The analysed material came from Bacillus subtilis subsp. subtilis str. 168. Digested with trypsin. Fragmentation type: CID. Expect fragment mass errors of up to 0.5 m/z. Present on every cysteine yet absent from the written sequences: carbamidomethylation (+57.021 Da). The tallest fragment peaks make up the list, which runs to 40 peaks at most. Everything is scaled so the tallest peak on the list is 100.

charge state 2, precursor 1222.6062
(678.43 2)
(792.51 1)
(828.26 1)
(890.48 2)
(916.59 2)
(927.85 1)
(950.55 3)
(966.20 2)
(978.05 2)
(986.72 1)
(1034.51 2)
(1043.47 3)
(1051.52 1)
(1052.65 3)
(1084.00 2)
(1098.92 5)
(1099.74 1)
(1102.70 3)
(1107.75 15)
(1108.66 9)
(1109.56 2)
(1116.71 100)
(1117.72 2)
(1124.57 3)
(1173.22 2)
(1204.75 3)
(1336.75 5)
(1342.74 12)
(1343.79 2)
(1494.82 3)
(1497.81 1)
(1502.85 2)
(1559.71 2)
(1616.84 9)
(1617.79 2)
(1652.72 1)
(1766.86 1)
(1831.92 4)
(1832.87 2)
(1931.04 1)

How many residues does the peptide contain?
Its length is 25 residues.

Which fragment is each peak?
mz,ion
678.43,y(6)
792.51,y(8)
916.59,y(19)^2
950.55,y(10)
1102.70,b(11)
1107.75,y(23)-H2O^2
1108.66,y(12)
1109.56,y(12) isotope
1116.71,y(23)^2
1336.75,b(13)
1342.74,y(14)
1343.79,y(14) isotope
1494.82,b(15)
1502.85,y(15)
1616.84,y(17)
1617.79,y(17) isotope
1766.86,b(19)
1831.92,y(19)
1832.87,y(19) isotope

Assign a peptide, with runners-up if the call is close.
VIPGFVSQGGCPHGTGTGGPGYTIK (prob. 99%)

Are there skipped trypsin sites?
No site was missed.

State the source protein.
Peptidyl-prolyl cis-trans isomerase B (ppiB, P35137), residues 47 to 71.